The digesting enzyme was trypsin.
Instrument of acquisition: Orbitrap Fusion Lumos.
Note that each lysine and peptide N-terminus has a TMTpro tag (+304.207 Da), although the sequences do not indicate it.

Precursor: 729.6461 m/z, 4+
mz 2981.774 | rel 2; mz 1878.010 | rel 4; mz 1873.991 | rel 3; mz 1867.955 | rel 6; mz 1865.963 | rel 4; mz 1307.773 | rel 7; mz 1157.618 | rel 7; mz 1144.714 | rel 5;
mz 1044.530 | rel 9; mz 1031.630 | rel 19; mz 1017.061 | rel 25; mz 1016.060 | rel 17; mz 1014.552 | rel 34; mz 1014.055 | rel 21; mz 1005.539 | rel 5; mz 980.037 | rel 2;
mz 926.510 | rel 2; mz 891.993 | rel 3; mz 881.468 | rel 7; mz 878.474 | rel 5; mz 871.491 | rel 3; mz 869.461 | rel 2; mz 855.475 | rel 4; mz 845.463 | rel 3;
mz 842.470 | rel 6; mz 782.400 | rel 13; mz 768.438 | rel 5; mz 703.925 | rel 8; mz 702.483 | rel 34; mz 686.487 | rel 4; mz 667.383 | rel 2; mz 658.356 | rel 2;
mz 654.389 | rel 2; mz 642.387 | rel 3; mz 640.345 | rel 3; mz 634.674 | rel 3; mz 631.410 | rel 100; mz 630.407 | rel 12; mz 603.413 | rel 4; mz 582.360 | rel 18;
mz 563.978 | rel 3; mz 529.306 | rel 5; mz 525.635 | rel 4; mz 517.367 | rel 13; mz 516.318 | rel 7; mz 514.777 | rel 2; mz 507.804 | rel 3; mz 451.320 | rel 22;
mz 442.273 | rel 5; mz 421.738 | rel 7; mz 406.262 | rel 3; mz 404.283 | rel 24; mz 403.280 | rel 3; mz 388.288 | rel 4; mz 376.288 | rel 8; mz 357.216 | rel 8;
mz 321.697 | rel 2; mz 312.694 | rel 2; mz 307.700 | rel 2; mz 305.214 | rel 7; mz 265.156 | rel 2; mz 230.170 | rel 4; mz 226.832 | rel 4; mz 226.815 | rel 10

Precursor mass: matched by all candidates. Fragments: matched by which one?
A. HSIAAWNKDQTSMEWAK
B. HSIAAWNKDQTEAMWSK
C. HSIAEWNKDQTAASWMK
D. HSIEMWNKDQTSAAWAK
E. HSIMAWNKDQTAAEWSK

Answer: C, HSIAEWNKDQTAASWMK. Matching b and y ions: 7 for A, 9 for B, 18 for C, 7 for D and 6 for E.

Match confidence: 99%
Interpreted peaks: 451.320 -> y1 | 582.360 -> y2 | 768.438 -> y3 | 855.475 -> y4 | 926.510 -> y5 | 442.273 -> b1 | 529.306 -> b2 | 265.156 -> b2(2+) | 642.387 -> b3 | 321.697 -> b3(2+) | 357.216 -> b4(2+) | 842.470 -> b5 | 421.738 -> b5(2+) | 514.777 -> b6(2+) | 525.635 -> b8(3+) | 845.463 -> b9(2+) | 563.978 -> b9(3+) | 640.345 -> b11(3+) | 312.694 -> b3-18(2+) | 305.214 -> tag ion
Probable co-eluting peptide: TFNDVYIPNVNRK, charge 3, m/z 730.08; its peaks: 782.400 -> b4 | 881.468 -> b5 | 1031.630 -> y6 | 1044.530 -> b6 | 1144.714 -> y7 | 1157.618 -> b7 | 1307.773 -> y8